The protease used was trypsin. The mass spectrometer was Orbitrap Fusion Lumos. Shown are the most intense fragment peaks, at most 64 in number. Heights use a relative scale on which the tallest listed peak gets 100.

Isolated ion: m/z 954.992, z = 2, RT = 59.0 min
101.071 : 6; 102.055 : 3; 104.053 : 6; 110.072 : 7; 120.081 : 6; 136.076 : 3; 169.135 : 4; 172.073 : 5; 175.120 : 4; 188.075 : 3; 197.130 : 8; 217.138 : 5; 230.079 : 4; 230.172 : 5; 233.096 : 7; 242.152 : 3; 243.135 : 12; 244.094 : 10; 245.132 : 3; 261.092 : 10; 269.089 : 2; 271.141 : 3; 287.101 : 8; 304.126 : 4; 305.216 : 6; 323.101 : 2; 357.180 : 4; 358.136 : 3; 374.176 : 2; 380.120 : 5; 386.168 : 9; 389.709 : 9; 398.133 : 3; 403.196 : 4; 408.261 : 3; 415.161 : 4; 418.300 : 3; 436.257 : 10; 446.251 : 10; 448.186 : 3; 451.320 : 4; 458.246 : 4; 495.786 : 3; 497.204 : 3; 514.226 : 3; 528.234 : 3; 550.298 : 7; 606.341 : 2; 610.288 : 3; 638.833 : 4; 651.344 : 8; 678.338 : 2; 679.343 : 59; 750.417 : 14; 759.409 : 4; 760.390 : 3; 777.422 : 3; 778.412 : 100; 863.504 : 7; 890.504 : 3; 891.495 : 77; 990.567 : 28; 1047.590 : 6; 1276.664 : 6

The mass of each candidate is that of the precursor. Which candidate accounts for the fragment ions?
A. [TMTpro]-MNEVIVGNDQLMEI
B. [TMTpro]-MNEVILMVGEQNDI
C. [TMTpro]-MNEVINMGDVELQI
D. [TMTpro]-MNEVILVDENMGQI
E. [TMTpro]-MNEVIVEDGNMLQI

Result: A, [TMTpro]-MNEVIVGNDQLMEI. The matched b and y ions number 8 for A, 5 for B, 5 for C, 5 for D and 6 for E.

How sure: 99%
Peak labels: imm. Q 101.071 | imm. E 102.055 | imm. M 104.053 | GN internal 172.073 | LM-CO internal 217.138 | ND internal 230.079 | ME-CO internal 233.096 | QL internal 242.152 | y2-H2O 243.135 | NE internal 244.094 | LM internal 245.132 | ME internal 261.092 | VGN internal 271.141 | GND internal 287.101 | cleaved tag 305.216 | DQL internal 357.180 | NDQ internal 358.136 | y3-H2O 374.176 | VGND internal 386.168 | a1 408.261 | GNDQ internal 415.161 | b1 436.257 | b2 550.298 | a3 651.344 | b3 679.343 | a4 750.417 | b4 778.412 | a5 863.504 | b5 891.495 | b6 990.567 | b7 1047.590 | b9 1276.664